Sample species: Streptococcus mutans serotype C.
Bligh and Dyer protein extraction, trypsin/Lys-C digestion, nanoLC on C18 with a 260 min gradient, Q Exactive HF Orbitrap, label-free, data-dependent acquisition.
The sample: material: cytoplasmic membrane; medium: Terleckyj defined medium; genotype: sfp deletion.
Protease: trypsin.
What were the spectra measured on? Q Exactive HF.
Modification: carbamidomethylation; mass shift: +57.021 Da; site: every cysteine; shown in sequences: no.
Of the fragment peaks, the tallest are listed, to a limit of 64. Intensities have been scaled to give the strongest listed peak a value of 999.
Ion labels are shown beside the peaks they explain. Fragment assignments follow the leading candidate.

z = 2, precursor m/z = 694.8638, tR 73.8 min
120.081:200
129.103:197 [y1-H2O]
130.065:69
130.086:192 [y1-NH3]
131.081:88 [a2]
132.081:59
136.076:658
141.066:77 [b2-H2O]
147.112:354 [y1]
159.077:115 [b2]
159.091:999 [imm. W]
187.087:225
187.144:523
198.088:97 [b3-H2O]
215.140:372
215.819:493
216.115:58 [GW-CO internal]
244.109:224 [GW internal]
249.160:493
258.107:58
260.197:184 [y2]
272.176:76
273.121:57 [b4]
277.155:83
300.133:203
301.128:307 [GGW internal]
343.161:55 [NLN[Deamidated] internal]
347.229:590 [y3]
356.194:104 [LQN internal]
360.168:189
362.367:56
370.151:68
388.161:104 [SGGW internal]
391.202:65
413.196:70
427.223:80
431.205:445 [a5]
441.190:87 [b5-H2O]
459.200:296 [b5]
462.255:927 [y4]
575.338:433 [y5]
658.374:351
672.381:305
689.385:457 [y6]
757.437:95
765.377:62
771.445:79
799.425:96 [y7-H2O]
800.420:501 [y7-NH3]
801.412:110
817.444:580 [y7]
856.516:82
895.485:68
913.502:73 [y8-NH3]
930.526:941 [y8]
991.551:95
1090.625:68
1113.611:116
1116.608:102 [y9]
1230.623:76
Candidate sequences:
* ASGGWLQNLN[Deamidated]SLK 99%
Modifications: deamidation on N10
Calculated monoisotopic mass: 1387.7096 Da
Mass error: +2.5 ppm
Matched intensity: 61%
Backbone bonds with an ion: 10 of 12
Species: Streptococcus mutans